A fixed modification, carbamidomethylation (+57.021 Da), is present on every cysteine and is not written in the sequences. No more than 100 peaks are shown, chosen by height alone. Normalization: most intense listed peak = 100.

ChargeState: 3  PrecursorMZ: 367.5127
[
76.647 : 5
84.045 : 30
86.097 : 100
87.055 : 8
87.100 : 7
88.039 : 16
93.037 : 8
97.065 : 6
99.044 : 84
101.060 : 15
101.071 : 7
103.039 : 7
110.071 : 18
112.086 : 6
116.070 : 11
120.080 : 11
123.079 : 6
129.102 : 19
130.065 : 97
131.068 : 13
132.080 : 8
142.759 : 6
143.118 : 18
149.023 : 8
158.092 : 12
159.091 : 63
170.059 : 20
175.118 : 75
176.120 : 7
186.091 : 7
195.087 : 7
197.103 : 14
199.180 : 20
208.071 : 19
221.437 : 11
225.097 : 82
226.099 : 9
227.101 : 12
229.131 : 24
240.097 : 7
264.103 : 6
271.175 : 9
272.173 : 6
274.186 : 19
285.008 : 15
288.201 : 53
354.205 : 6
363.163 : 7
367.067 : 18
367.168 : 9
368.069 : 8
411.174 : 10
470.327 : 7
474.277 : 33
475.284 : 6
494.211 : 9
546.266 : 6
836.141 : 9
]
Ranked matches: {"SHWTDWIR": "99%"}
PTMs: none
Formula: C51H69N15O13
Mass error: -3.3 ppm
Share of listed intensity explained: 49%
From protein: O-methyltransferase, family 2:Generic methyltransferase (NITMOv2_1322, A0A0K2G9Y2)
Protein's organism: Nitrospira moscoviensis
Peak assignments:
imm(L/I): 86.097
imm(L/I) isotope: 87.100
imm(D): 88.039
imm(H): 110.071
imm(R-NH3): 112.086
y1-NH3: 158.092
imm(W): 159.091
y1: 175.118
y1 isotope: 176.120
a2: 197.103
b2: 225.097
b2 isotope: 226.099
y3-NH3++: 229.131
y2-NH3: 271.175
y2: 288.201
b3: 411.174
y3: 474.277
y3 isotope: 475.284
b4-H2O: 494.211

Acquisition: Organism of origin: Nitrospira moscoviensis. Conditions of this sample: run type: fraction series; strain: M-1; genome: NZ_CP011801.1; material: cells; medium: NOB mineral salts medium with nitrite; setting: membrane bioreactor, steady state; extract: soluble protein fraction, high pH reversed-phase fractionated; fraction: high pH fraction 6. enzyme=trypsin. Run on Q Exactive.